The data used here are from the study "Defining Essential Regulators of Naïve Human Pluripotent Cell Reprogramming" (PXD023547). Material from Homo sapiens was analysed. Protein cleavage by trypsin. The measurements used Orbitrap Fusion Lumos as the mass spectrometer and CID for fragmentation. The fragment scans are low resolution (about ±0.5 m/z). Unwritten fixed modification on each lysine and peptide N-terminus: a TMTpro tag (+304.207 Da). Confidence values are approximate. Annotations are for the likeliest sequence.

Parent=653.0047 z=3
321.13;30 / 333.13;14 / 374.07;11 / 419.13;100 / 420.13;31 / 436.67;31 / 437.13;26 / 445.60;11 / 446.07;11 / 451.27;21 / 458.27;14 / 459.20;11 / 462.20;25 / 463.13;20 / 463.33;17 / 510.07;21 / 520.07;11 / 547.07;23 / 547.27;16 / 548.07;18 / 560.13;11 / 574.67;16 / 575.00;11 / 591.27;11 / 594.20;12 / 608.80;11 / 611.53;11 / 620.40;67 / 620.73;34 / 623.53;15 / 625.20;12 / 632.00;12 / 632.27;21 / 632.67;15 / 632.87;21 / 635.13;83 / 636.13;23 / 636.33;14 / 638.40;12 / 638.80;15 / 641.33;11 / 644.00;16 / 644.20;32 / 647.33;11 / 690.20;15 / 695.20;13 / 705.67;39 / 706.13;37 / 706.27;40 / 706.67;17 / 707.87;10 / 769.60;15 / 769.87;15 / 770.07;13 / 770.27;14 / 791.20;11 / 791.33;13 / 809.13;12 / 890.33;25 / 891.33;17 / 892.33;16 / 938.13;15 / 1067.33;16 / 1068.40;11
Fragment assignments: y3 or b1 (419.13), b7++ (510.07), y4 (547.07), b8++ or y9-H2O++ (574.67), a3 (591.27), b9++ (632.27), b4 (690.20), b10++ (706.27), y13++ or b11++ (769.87), b5 (791.33), y6 (809.13), b6 (890.33), b6 isotope (891.33), y8 (1067.33), y8 isotope (1068.40)
Plausible peptides:
1. NSLATVEEDFQPFR (confidence 99%)
Modified residues: only the fixed ones; Elemental formula: C81[13C]7H134N20[15N]2O28; Calculated mass: 1955.9913 Da; Mass error: +0.5 ppm; Bond coverage: 7 of 13; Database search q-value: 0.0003; Protein's organism: Homo sapiens; Measured neutral mass: 1955.992 Da; Order taken from the database: N1-A4, Q11-R14